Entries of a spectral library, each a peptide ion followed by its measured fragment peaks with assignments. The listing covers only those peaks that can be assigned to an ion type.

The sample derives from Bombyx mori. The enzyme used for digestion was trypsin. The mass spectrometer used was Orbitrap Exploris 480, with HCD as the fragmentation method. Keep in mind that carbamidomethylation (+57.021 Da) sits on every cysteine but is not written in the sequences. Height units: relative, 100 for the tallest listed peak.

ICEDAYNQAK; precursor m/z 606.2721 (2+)
938.422  100.0 (y(8))
809.377  87.5 (y(7))
136.076  67.7 (Y immonium)
1098.453  62.5 (y(9))
274.122  52.5 (b(2))
460.253  48.5 (y(4))
694.351  47.0 (y(6))
623.316  44.7 (y(5))
133.043  39.1 (C(cam) immonium)
147.113  37.5 (y(1))
246.127  35.0 (a(2))
262.087  34.0 (int. CE-CO)
290.081  32.3 (int. CE)
129.102  32.3 (y(1)-H2O)
218.151  26.4 (y(2))
405.107  24.9 (int. CED)
329.184  20.1 (y(3)-NH3)
920.413  18.8 (y(8)-H2O)
130.087  18.0 (y(1)-NH3)
346.210  17.4 (y(3))
443.226  16.4 (y(4)-NH3)
278.114  15.6 (int. YN)
476.145  14.4 (int. CEDA)
243.109  14.1 (int. NQ)
549.733  12.9 (y(9)++)
328.199  11.4 (y(3)-H2O)
406.175  10.6 (int. YNQ)
792.343  10.4 (y(7)-NH3)
540.722  9.9 (y(9)-H2O++)
312.156  9.8 (y(5)++)
316.116  8.2 (int. EDA)
187.072  5.8 (int. DA)
403.169  5.7 (b(3))
Est. probability: 99%

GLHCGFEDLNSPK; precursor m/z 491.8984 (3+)
244.166  100.0 (y(2))
673.357  54.8 (y(6))
445.242  45.9 (y(4))
331.201  34.5 (y(3))
558.333  29.3 (y(5))
672.293  28.5 (b(6))
525.225  26.2 (b(5))
644.300  23.4 (a(6))
802.400  22.8 (y(7))
308.171  21.9 (b(3))
784.389  20.3 (y(7)-H2O)
428.213  18.8 (y(4)-NH3)
226.155  16.8 (y(2)-H2O)
916.364  15.4 (b(8))
290.161  14.6 (b(3)-H2O)
Est. probability: 99%

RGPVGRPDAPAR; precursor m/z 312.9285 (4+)
214.130  100.0 (b(2))
418.231  70.9 (b(8)++)
420.228  48.8 (y(8)++)
175.119  39.4 (y(1))
343.209  25.9 (y(3))
246.156  22.9 (y(2))
172.108  20.9 (y(3)++)
197.103  19.2 (b(2)-NH3)
414.246  16.8 (y(4))
426.210  16.2 (int. GRPD)
626.327  10.9 (y(6))
158.093  7.9 (y(1)-NH3)
469.764  7.5 (y(9)++)
311.183  7.1 (b(3))
326.182  6.3 (y(3)-NH3)
186.135  6.0 (a(2))
155.082  5.5 (int. GP)
409.719  5.0 (b(8)-NH3++)
229.129  4.5 (y(2)-NH3)
213.086  3.3 (int. PD)
157.109  3.0 (y(1)-H2O)
606.342  2.5 (b(6)-NH3)
Est. probability: 99%